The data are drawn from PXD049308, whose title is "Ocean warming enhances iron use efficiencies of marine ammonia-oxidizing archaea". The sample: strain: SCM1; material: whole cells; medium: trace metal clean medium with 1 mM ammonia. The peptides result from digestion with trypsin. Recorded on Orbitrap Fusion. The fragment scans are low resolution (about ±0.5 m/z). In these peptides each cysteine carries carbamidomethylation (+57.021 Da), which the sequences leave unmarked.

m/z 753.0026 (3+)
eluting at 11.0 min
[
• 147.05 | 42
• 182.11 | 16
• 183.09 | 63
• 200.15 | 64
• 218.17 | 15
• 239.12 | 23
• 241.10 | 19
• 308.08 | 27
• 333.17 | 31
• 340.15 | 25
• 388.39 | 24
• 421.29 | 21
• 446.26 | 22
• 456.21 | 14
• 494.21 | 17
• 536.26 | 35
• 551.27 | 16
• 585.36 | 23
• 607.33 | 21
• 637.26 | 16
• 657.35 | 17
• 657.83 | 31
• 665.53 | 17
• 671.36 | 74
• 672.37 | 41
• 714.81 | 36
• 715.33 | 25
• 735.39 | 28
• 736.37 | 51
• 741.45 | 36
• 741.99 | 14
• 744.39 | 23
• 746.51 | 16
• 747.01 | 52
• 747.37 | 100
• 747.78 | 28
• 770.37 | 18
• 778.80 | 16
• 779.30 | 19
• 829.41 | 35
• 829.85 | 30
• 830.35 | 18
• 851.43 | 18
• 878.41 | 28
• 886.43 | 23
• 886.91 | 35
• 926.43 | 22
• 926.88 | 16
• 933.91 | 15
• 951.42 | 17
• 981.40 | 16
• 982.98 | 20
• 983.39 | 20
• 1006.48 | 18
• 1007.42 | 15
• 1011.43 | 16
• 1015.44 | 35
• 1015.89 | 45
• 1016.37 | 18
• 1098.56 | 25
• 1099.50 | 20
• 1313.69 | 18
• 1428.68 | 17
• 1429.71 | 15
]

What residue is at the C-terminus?
K (lysine).

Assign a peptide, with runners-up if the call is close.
{"QVEENTQDSQSCHYYLQK": "firm, 99%"}

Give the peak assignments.
y1 (147.05); a2 (200.15); b3-NH3 (340.15); y3 (388.39); y4 (551.27); y10 2+ (657.35); y11 2+ (714.81); precursor-H2O 3+ (747.37); y12 2+ (779.30); y13 2+ (829.85); y6 (851.43); y14 2+ (886.43); b8-H2O or b15-H2O 2+ (926.43); b16-H2O 2+ (982.98); y16-H2O 2+ (1006.48); y7 (1011.43); y16 2+ (1015.89); y8 (1098.56); y8 isotope (1099.50); y10 (1313.69); y11 (1428.68); y11 isotope (1429.71)

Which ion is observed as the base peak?
The ion precursor-H2O 3+ accounts for m/z 747.37: the whole peptide after loss of water.

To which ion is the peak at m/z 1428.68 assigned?
At m/z 1428.68: y11, corresponding to the last 11 residues (DSQSCHYYLQK), charge 1+.

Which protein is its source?
Helicase c2 (Nmar_0888, A9A273), residues 47 to 64.

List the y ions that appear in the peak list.
y1, y3, y4, y6, y7, y8, y10, y11, y12, y13, y14 and y16.